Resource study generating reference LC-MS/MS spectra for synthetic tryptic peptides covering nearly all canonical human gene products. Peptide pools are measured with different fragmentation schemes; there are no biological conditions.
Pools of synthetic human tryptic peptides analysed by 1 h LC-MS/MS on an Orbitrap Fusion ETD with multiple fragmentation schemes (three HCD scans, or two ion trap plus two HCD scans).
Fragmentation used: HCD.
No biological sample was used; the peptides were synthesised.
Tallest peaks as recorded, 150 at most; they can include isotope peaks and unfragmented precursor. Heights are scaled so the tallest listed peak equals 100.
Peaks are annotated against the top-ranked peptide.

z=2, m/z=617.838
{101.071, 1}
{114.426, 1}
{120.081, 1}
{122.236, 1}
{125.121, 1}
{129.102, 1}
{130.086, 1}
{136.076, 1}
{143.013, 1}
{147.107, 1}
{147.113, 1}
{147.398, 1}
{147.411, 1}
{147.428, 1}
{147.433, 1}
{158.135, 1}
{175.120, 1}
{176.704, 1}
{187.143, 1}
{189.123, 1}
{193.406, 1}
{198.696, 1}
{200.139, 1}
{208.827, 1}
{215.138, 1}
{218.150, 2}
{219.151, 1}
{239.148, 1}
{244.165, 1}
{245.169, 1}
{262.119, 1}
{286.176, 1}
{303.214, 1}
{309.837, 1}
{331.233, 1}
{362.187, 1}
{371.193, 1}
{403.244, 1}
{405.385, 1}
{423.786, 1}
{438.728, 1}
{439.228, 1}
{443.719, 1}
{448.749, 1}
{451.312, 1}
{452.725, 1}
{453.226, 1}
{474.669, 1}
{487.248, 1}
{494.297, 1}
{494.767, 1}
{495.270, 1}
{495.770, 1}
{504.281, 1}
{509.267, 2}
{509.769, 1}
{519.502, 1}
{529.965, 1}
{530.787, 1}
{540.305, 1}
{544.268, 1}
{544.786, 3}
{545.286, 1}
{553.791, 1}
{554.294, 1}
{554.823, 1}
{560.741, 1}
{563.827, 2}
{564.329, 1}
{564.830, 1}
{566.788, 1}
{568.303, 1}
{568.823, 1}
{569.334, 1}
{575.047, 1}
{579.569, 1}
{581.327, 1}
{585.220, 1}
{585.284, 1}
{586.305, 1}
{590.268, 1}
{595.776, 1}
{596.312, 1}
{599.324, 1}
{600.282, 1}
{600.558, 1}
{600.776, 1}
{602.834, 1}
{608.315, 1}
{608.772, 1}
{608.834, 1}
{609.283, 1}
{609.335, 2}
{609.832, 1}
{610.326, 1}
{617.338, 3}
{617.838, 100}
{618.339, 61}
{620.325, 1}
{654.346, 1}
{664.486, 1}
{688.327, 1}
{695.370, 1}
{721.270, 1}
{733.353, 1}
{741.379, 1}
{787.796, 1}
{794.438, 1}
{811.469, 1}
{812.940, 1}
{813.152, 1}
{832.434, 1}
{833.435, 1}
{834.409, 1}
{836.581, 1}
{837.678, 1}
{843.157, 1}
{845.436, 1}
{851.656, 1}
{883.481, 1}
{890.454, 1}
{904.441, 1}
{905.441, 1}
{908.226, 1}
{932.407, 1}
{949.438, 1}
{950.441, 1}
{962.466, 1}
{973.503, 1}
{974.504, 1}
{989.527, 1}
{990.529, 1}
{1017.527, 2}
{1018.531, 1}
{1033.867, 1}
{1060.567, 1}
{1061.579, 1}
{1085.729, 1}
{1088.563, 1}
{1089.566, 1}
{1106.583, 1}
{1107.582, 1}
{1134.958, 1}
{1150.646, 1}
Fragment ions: y1+ +K 147.11; y2+ +A 218.15; y3+ +L 331.23; y4+ +Y 494.30; y5+ +S 581.33; y6+ +N 695.37; y7+ +H 832.43; y8++ +R 494.77; y9++ +F 568.30; b3+ +VFR 403.24; b4+ +H 540.31; b5+ +N 654.35; b6+ +S 741.38; b6++ 371.19; b7+ +Y 904.44; b7++ 452.73; b8+ +L 1017.53; b8++ 509.27; b9+ +A 1088.56; b9++ 544.79; y1-H2O+ 129.10; y1-NH3+ 130.09; y2-H2O+ 200.14; b6-H2O++ 362.19; b7-H2O++ 443.72; a2+ 219.15; a8+ 989.53; a9+ 1060.57; parent-H2O++ 608.83; parent++ 617.84; immonium F 120.08; immonium Y 136.08; b7++ M+1 453.23; b8++ M+1 509.77; b9++ M+1 545.29; parent-H2O++ M+1 609.34; parent-H2O++ M+2 609.83; parent++ M+1 618.34; y7+ M+1 833.44; b7+ M+1 905.44; a8+ M+1 990.53; b8+ M+1 1018.53; a9+ M+1 1061.58; b9+ M+1 1089.57
Putative peptide: VFRHNSYLAK (99%)
Monoisotopic mass: 1233.6618 Da
Cleavages seen: 9 of 9